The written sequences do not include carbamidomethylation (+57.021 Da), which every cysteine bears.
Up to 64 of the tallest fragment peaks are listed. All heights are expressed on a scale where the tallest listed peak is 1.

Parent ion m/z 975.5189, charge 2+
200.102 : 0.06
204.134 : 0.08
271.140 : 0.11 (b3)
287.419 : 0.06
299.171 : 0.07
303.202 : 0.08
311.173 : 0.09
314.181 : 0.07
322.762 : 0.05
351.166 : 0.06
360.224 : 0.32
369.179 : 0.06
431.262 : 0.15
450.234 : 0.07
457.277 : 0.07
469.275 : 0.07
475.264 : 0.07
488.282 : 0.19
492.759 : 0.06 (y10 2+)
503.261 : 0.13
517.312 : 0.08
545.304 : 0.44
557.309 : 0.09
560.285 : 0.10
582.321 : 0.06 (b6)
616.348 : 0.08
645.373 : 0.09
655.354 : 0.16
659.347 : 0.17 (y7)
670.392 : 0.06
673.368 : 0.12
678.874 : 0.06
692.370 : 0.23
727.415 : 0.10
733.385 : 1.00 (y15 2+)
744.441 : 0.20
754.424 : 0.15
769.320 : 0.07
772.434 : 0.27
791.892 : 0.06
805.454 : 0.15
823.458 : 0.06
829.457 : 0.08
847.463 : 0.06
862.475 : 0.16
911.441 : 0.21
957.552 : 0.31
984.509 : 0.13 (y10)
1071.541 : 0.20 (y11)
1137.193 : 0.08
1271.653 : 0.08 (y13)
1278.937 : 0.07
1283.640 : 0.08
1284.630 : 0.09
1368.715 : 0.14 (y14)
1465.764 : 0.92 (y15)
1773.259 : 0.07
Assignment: VGNLTPPSISPVEAPSASAR
Match confidence: 0.90
Modifications: none
Elemental formula: C84H140N24O29
Calculated mass: 1949.0218 Da
Precursor error: +0.7 ppm
Taxon: Chaetomium thermophilum
Order not shown by the fragments: V1-N3, L4-T5, S8-I9, P11-E13, A14-R20

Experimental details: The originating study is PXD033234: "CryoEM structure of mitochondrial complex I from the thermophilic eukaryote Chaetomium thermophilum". Species: Thermochaetoides thermophila. Mitochondrial complex I was purified from the thermophilic fungus Chaetomium thermophilum for a cryo-EM structure study. A single proteomic run checks the protein composition of the purified complex. Recorded for this sample: material: purified mitochondrial complex I. The protease here was trypsin. The spectra come from Orbitrap Fusion Lumos, and fragmentation was by HCD.